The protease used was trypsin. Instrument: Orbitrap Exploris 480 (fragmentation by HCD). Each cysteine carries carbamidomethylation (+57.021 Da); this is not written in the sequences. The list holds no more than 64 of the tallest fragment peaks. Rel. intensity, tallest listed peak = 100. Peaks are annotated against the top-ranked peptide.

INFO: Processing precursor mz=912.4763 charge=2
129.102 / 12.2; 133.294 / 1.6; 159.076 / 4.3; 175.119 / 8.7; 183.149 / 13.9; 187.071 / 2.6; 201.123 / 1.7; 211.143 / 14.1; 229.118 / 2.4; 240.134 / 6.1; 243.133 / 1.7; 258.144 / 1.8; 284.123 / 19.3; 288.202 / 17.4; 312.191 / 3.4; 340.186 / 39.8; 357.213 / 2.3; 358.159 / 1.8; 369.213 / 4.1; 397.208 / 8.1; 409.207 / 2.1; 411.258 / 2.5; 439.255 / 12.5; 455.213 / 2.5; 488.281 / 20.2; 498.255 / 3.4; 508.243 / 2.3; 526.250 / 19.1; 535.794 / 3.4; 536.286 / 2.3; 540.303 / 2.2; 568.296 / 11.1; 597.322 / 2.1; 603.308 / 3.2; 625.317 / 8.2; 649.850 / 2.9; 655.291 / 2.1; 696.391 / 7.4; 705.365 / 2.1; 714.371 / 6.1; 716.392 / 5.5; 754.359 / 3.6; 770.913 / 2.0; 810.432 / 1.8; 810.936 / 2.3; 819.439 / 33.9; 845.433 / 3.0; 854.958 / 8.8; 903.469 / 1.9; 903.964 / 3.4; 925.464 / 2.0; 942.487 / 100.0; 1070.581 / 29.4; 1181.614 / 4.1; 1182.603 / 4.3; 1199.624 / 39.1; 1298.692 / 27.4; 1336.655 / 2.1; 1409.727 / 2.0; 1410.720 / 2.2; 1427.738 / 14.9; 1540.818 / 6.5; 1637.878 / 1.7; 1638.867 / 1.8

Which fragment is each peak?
{"175.119": "y1+ +R", "288.202": "y2+ +I", "488.281": "y4+ +AE", "603.308": "y5+ +D", "716.392": "y6+ +L", "845.433": "y7+ +E", "942.487": "y8+ +P", "1070.581": "y9+ +K", "535.794": "y9++", "1199.624": "y10+ +E", "1298.692": "y11+ +V", "649.850": "y11++", "1427.738": "y12+ +E", "714.371": "y12++", "1540.818": "y13+ +L", "770.913": "y13++", "1637.878": "y14+ +P", "819.439": "y14++", "854.958": "y15++ +A", "187.071": "b2+ +DA", "284.123": "b3+ +P", "397.208": "b4+ +L", "526.250": "b5+ +E", "625.317": "b6+ +V", "754.359": "b7+ +E", "1336.655": "b12+", "925.464": "y8-NH3+", "1181.614": "y10-H2O+", "1182.603": "y10-NH3+", "1409.727": "y12-H2O+", "1410.720": "y12-NH3+", "705.365": "y12-H2O++", "810.432": "y14-H2O++", "508.243": "b5-H2O+", "159.076": "a2+", "369.213": "a4+", "498.255": "a5+", "597.322": "a6+", "903.469": "p-H2O++", "903.964": "p-NH3++", "183.149": "int. PL-CO", "201.123": "int. EV-CO", "211.143": "int. PL", "229.118": "int. EV", "240.134": "int. EK-H2O", "243.133": "int. LE", "258.144": "int. EK", "340.186": "int. PLE", "357.213": "int. VEK", "358.159": "int. EVE", "439.255": "int. PLEV", "455.213": "int. PELD", "568.296": "int. PLEVE", "655.291": "int. PELDAE", "696.391": "int. PLEVEK", "810.936": "y14-H2O++ iso1"}

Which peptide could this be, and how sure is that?
DAPLEVEKPELDAEIR (near certain, 99%)

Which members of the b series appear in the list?
b2, b3, b4, b5, b6, b7 and b12.

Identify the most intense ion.
m/z 942.487 corresponds to y8+, i.e. the last 8 residues (PELDAEIR), charge 1+.

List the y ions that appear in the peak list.
y1, y2, y4, y5, y6, y7, y8, y9, y10, y11, y12, y13, y14 and y15.